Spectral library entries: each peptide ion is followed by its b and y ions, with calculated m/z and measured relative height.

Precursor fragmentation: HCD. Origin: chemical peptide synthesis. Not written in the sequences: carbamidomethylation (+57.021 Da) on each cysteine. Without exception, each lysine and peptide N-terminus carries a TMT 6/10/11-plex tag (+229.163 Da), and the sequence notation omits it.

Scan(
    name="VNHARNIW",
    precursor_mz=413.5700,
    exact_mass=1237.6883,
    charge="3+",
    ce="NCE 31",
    peaks=[
    (205.097,15,"y1"),
    (290.674,13,"b3(2+)"),
    (318.181,2,"y2"),
    (326.192,3,"b4(2+)"),
    (329.239,15,"b1"),
    (398.714,4,"y6(2+)"),
    (443.282,62,"b2"),
    (461.264,100,"b6(2+)"),
    (517.806,18,"b7(2+)"),
    (580.340,6,"b3"),
    (588.325,18,"y4"),
    (651.378,4,"b4"),
    (659.362,41,"y5"),
    (796.421,2,"y6"),
    (921.522,2,"b6")
]
)

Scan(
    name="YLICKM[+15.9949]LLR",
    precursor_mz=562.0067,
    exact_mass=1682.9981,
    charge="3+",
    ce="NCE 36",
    peaks=[
    (175.119,100,"y1"),
    (288.203,6,"y2"),
    (393.234,30,"b1"),
    (401.287,8,"y3"),
    (506.318,44,"b2"),
    (533.309,2,"y6(2+)"),
    (548.323,3,"y4"),
    (568.849,55,"b5(2+)"),
    (589.851,4,"y7(2+)"),
    (619.402,24,"b3"),
    (642.366,22,"b6(2+)"),
    (646.393,6,"y8(2+)"),
    (698.908,19,"b7(2+)"),
    (755.451,13,"b8(2+)"),
    (779.432,6,"b4"),
    (1065.611,2,"y6"),
    (1178.695,2,"y7"),
    (1291.779,4,"y8")
]
)

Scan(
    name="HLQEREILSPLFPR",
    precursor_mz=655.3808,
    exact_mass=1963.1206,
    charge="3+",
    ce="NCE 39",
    peaks=[
    (175.119,77,"y1"),
    (272.172,52,"y2"),
    (304.690,18,"b3(2+)"),
    (315.192,19,"y5(2+)"),
    (367.229,72,"b1"),
    (369.211,13,"b4(2+)"),
    (419.240,29,"y3"),
    (447.261,34,"b5(2+)"),
    (480.313,43,"b2"),
    (511.783,22,"b6(2+)"),
    (532.324,10,"y4"),
    (568.325,34,"b7(2+)"),
    (608.372,41,"b3"),
    (614.364,57,"y10(2+)"),
    (624.867,41,"b8(2+)"),
    (629.377,66,"y5"),
    (668.383,85,"b9(2+)"),
    (678.885,11,"y11(2+)"),
    (716.409,87,"y6"),
    (716.909,33,"b10(2+)"),
    (737.414,37,"b4"),
    (742.915,16,"y12(2+)"),
    (773.451,100,"b11(2+)"),
    (799.457,52,"y13(2+)"),
    (829.493,65,"y7"),
    (846.985,24,"b12(2+)"),
    (895.512,43,"b13(2+)"),
    (942.577,51,"y8"),
    (1071.620,24,"y9"),
    (1135.642,10,"b7")
]
)

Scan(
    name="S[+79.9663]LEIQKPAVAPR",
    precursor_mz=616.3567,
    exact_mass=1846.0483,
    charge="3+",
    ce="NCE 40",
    peaks=[
    (175.119,86,"y1"),
    (272.172,34,"y2"),
    (305.687,3,"y6(2+)"),
    (343.209,16,"y3"),
    (397.169,20,"b1"),
    (442.277,7,"y4"),
    (484.316,15,"y7(2+)"),
    (513.314,15,"y5"),
    (548.345,14,"y8(2+)"),
    (604.887,26,"y9(2+)"),
    (610.367,100,"y6"),
    (619.352,23,"b6(2+)"),
    (639.295,11,"b3"),
    (669.409,12,"y10(2+)"),
    (703.396,13,"b8(2+)"),
    (725.951,19,"y11(2+)"),
    (752.379,3,"b4"),
    (752.931,6,"b9(2+)"),
    (967.625,6,"y7"),
    (1208.768,4,"y9")
]
)

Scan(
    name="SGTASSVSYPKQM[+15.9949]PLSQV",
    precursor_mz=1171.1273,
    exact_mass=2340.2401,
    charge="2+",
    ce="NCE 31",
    peaks=[
    (317.202,14,"b1"),
    (475.271,23,"b3"),
    (543.314,50,"y5"),
    (546.308,36,"b4"),
    (633.341,32,"b5"),
    (690.349,14,"y6"),
    (720.373,59,"b6"),
    (762.427,23,"b11(2+)"),
    (819.441,86,"b7"),
    (826.456,77,"b12(2+)"),
    (854.961,23,"y13(2+)"),
    (899.974,86,"b13(2+)"),
    (906.473,73,"b8"),
    (948.500,9,"b14(2+)"),
    (1005.043,86,"b15(2+)"),
    (1048.559,100,"b16(2+)"),
    (1069.536,100,"b9"),
    (1112.588,95,"b17(2+)"),
    (1272.718,86,"y9"),
    (1435.782,18,"y10"),
    (1522.814,27,"y11"),
    (1651.906,18,"b12")
]
)

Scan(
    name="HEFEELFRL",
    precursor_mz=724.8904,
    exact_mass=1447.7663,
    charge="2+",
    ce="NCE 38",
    peaks=[
    (132.102,10,"y1"),
    (288.203,13,"y2"),
    (367.229,59,"b1"),
    (386.695,35,"b4(2+)"),
    (435.271,22,"y3"),
    (451.216,92,"b5(2+)"),
    (496.272,54,"b2"),
    (507.758,13,"b6(2+)"),
    (548.355,48,"y4"),
    (643.340,22,"b3"),
    (677.398,43,"y5"),
    (772.383,57,"b4"),
    (806.441,16,"y6"),
    (901.425,100,"b5"),
    (953.509,46,"y7"),
    (1014.509,44,"b6"),
    (1082.552,59,"y8")
]
)

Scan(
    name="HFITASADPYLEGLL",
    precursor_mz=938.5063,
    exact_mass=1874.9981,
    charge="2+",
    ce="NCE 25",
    peaks=[
    (132.102,2,"y1"),
    (245.186,4,"y2"),
    (302.207,2,"y3"),
    (367.229,4,"b1"),
    (431.250,6,"y4"),
    (514.298,4,"b2"),
    (536.785,38,"b8(2+)"),
    (544.334,6,"y5"),
    (585.311,58,"b9(2+)"),
    (627.382,9,"b3"),
    (666.843,75,"b10(2+)"),
    (723.385,43,"b11(2+)"),
    (728.429,5,"b4"),
    (787.906,58,"b12(2+)"),
    (799.466,12,"b5"),
    (804.450,15,"y7"),
    (816.417,100,"b13(2+)"),
    (872.959,17,"b14(2+)"),
    (886.498,6,"b6"),
    (919.477,1,"y8"),
    (957.536,15,"b7"),
    (1072.562,85,"b8"),
    (1169.615,2,"b9"),
    (1332.679,16,"b10"),
    (1445.763,8,"b11"),
    (1574.805,3,"b12"),
    (1631.827,2,"b13")
]
)

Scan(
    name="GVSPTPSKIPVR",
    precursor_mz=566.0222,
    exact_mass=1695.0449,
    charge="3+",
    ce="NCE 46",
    peaks=[
    (175.119,63,"y1"),
    (274.187,2,"y2"),
    (287.192,38,"b1"),
    (371.240,32,"y3"),
    (386.260,48,"b2"),
    (421.295,1,"y5(2+)"),
    (464.811,1,"y6(2+)"),
    (473.292,100,"b3"),
    (484.324,10,"y4"),
    (513.337,17,"y7(2+)"),
    (563.861,3,"y8(2+)"),
    (570.345,2,"b4"),
    (606.871,25,"b8(2+)"),
    (612.387,9,"y9(2+)"),
    (655.903,7,"y10(2+)"),
    (663.413,6,"b9(2+)"),
    (671.393,25,"b5"),
    (841.582,2,"y5"),
    (855.477,5,"b7"),
    (928.614,5,"y6"),
    (1025.667,23,"y7"),
    (1126.715,4,"y8"),
    (1223.767,13,"y9"),
    (1310.799,6,"y10")
]
)

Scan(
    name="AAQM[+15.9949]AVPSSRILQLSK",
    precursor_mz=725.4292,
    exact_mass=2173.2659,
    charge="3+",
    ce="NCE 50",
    peaks=[
    (301.207,100,"b1"),
    (372.244,82,"b2"),
    (376.276,44,"y1"),
    (463.308,48,"y2"),
    (500.303,79,"b3"),
    (543.863,8,"y7(2+)"),
    (576.392,32,"y3"),
    (587.379,5,"y8(2+)"),
    (647.338,9,"b4"),
    (679.422,6,"y10(2+)"),
    (704.450,18,"y4"),
    (718.376,8,"b5"),
    (728.956,3,"y11(2+)"),
    (764.475,4,"y12(2+)"),
    (817.534,16,"y5"),
    (930.619,8,"y6"),
    (937.540,2,"y15(2+)"),
    (1357.836,7,"y10"),
    (1456.905,1,"y11"),
    (1598.889,2,"b13"),
    (1799.005,2,"b15")
]
)

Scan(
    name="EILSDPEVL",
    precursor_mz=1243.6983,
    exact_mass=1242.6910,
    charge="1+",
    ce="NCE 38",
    peaks=[
    (231.170,1,"y2"),
    (359.213,100,"b1"),
    (457.266,2,"y4"),
    (472.297,65,"b2"),
    (585.381,35,"b3"),
    (672.413,15,"b4"),
    (787.440,63,"b5"),
    (884.493,2,"b6"),
    (1013.535,5,"b7")
]
)

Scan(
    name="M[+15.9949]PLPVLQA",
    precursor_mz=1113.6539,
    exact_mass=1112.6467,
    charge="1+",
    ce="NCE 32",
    peaks=[
    (218.114,9,"y2"),
    (331.198,14,"y3"),
    (377.206,99,"b1"),
    (474.258,15,"b2"),
    (527.319,75,"y5"),
    (587.342,100,"b3"),
    (640.403,5,"y6"),
    (684.395,4,"b4"),
    (737.456,34,"y7"),
    (783.464,30,"b5"),
    (896.548,17,"b6"),
    (1024.606,10,"b7")
]
)

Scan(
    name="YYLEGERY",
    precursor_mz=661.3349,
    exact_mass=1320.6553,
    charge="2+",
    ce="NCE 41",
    peaks=[
    (182.081,19,"y1"),
    (338.182,48,"y2"),
    (393.234,69,"b1"),
    (524.246,50,"y4"),
    (556.297,100,"b2"),
    (669.381,49,"b3"),
    (766.373,38,"y6"),
    (798.424,58,"b4"),
    (855.445,46,"b5"),
    (929.436,44,"y7"),
    (984.488,27,"b6")
]
)

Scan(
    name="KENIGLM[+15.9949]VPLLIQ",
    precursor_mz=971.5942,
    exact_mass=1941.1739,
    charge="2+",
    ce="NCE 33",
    peaks=[
    (147.076,1,"y1"),
    (260.160,1,"y2"),
    (373.245,1,"y3"),
    (557.355,8,"b6(2+)"),
    (583.381,8,"y5"),
    (587.428,2,"b1"),
    (630.873,54,"b7(2+)"),
    (680.407,100,"b8(2+)"),
    (716.471,2,"b2"),
    (728.934,9,"b9(2+)"),
    (785.476,65,"b10(2+)"),
    (830.514,2,"b3"),
    (842.018,38,"b11(2+)"),
    (898.560,8,"b12(2+)"),
    (943.598,3,"b4"),
    (1000.619,2,"b5"),
    (1113.703,4,"b6"),
    (1260.739,7,"b7"),
    (1359.807,12,"b8")
]
)